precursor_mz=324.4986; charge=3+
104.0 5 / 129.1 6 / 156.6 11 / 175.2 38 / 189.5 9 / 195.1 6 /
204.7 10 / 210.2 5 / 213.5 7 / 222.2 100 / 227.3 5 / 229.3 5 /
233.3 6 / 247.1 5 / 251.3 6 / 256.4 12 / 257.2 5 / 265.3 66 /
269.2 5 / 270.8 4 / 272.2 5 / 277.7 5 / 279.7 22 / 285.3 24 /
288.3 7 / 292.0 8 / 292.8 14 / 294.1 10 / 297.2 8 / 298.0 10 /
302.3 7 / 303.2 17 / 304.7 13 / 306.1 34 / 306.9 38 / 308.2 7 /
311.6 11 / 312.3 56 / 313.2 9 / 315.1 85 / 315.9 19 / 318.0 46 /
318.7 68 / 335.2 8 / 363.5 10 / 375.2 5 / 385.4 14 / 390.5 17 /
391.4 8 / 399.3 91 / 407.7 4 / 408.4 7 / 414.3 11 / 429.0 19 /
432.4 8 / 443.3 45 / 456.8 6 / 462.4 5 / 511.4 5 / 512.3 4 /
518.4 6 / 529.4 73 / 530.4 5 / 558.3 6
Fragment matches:
175.2 y1
222.2 y3++
256.4 b4-H2O++
265.3 b4++
279.7 y4++
285.3 b2
312.3 y2
318.7 p-H2O+++
390.5 b6-H2O++
399.3 b6++
408.4 y6++
414.3 b3
443.3 y3
511.4 b4-H2O
529.4 b4
530.4 b4 13C
558.3 y4
Best candidate: RKEDMHR - 99%
Mods: none
Elemental formula: C38H66N16O12S
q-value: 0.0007
Protein: Small ribosomal subunit protein uS7 (rpsG, Q8A473)
Observed mass: 970.474 Da
Order not fixed by the main ion series: none

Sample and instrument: Biological source: Bacteroides thetaiotaomicron. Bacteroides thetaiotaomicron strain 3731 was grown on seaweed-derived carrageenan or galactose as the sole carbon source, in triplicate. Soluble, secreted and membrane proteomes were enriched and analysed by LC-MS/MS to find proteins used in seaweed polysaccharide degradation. Conditions of this sample: strain: 3731. Proteins were proteolysed with trypsin. These are CID spectra acquired on LTQ Orbitrap Classic. Fragment tolerance: 0.5 m/z.